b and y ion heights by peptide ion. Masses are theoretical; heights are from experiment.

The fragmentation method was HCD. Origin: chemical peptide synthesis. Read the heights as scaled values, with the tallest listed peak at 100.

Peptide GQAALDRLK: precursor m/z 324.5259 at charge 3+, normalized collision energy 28
147.113,25% y1+
186.087,33% b2+
208.653,6% y3++
257.124,3% b3+
260.197,7% y2+
266.166,8% y4++
322.708,47% y5++
358.227,60% y6++
393.745,24% y7++
416.298,28% y3+
531.325,90% y4+
644.409,100% y5+
715.446,31% y6+

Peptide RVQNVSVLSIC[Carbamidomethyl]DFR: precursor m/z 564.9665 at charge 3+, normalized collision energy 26
322.187,26% y2+
342.693,17% b6++
355.668,4% y5++
392.227,4% b7++
437.214,7% y3+
448.769,6% b8++
455.726,4% y7++
492.285,6% b9++
498.278,23% b4+
597.245,61% y4+
597.347,19% b5+
684.379,28% b6+
710.329,36% y5+
783.447,90% b7+
797.361,100% y6+
896.531,13% b8+
910.445,47% y7+
983.563,5% b9+
1009.514,6% y8+
1096.546,7% y9+

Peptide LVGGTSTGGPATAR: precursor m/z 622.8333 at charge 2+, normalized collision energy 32
175.119,18% y1+
213.160,30% b2+
246.156,6% y2+
270.181,3% b3+
327.203,5% b4+
347.204,3% y3+
566.291,5% y13++
572.315,12% y6+
629.337,39% y7+
673.352,3% b8+
730.373,27% b9+
730.384,27% y8+
817.416,39% y9+
918.464,13% y10+
975.485,11% y11+
1032.507,100% y12+
1131.575,5% y13+

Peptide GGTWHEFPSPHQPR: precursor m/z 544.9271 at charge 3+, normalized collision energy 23
175.119,6% y1+
216.098,7% b3+
269.148,8% y4++
272.172,27% y2+
317.675,100% y5++
400.230,19% y3+
402.177,4% b4+
409.717,36% y7++
456.704,14% b8++
483.251,42% y8++
500.220,24% b9++
537.289,27% y4+
547.773,24% y9++
616.302,75% y10++
617.275,27% b11++
634.342,51% y5+
668.279,19% b6+
681.305,11% b12++
709.342,20% y11++
721.374,14% y6+
759.865,9% y12++
815.347,30% b7+
818.427,10% y7+
999.432,15% b9+

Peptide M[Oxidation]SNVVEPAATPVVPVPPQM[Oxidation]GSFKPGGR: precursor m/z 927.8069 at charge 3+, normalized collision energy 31
175.119,9% y1+
235.075,49% b2+
349.118,36% b3+
386.215,29% y4+
448.186,64% b4+
514.310,4% y5+
547.254,17% b5+
589.293,6% y11++
637.819,100% y12++
676.297,17% b6+
735.880,17% y14++
785.414,8% y15++
805.432,6% y8+
844.387,5% b8+
883.475,12% y17++
915.424,5% b9+
933.998,4% y18++
1016.472,7% b10+
1053.562,12% y21++
1177.578,8% y11+
1274.631,43% y12+
1275.640,39% b25++
1470.752,43% y14+
1765.942,6% y17+

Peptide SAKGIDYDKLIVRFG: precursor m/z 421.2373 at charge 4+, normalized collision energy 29
159.076,17% b2+
223.108,4% y2+
239.642,2% y4++
286.656,10% b6++
287.171,3% b3+
344.193,20% b4+
379.209,34% y3+
416.774,20% y7++
457.277,22% b5+
474.287,25% y8++
478.277,100% y4+
487.280,3% b13+++
508.624,11% y13+++
532.303,20% y14+++
546.290,8% b10++
555.819,33% y9++
572.304,18% b6+
591.361,81% y5+
613.332,53% y10++
669.874,4% y11++
698.385,29% y12++
704.445,53% y6+
832.540,9% y7+
850.394,6% b8+
947.567,7% y8+
978.489,5% b9+

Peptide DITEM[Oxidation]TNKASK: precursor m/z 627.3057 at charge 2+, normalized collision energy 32
147.113,18% y1+
229.118,45% b2+
234.145,24% y2+
305.182,18% y3+
330.166,17% b3+
398.205,8% y7++
433.277,7% y4+
459.209,5% b4+
462.726,12% y8++
475.218,2% b8++
513.250,100% y9++
547.320,9% y5+
569.792,12% y10++
648.367,23% y6+
707.292,2% b6+
795.403,29% y7+
924.445,25% y8+
949.430,2% b8+
1020.467,9% b9+
1025.493,52% y9+
1107.499,5% b10+

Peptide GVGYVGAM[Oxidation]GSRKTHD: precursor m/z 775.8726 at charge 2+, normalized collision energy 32
157.097,14% b2+
214.119,30% b3+
271.104,48% y2+
372.151,23% y3+
377.182,46% b4+
538.251,24% y10++
587.785,37% y11++
697.828,53% y13++
709.354,39% b14++
800.401,26% y7+
947.436,27% y8+
1018.473,24% y9+
1075.495,100% y10+
1174.563,50% y11+

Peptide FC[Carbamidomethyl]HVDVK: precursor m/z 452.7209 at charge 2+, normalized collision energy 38
147.113,98% y1+
246.181,100% y2+
299.171,5% y5++
308.106,8% b2+
330.134,5% b5++
361.208,26% y3+
445.165,41% b3+
460.277,17% y4+
544.234,6% b4+
597.336,19% y5+
659.261,16% b5+
757.366,7% y6+

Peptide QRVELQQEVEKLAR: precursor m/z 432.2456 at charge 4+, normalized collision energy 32
175.119,39% y1+
244.171,16% y4++
246.156,36% y2+
257.143,11% b4++
282.168,10% y7+++
285.167,22% b2+
308.692,8% y5++
358.227,25% y6++
359.240,47% y3+
422.748,14% y7++
486.777,22% y8++
487.335,58% y4+
513.278,100% b4+
533.306,15% y13+++
607.349,8% y10++
616.378,67% y5+
626.362,47% b5+
715.446,48% y6+
754.421,15% b6+
844.489,30% y7+
972.547,7% y8+

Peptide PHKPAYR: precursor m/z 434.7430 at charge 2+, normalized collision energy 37
175.119,57% y1+
235.119,52% b2+
338.182,3% y2+
386.217,6% y6++
409.219,2% y3+
506.272,100% y4+
634.367,40% y5+
771.426,10% y6+

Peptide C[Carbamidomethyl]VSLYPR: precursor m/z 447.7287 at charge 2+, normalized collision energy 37
175.119,15% y1+
260.106,8% b2+
272.172,22% y2+
347.138,4% b3+
435.235,17% y3+
548.319,14% y4+
635.351,100% y5+
734.420,10% y6+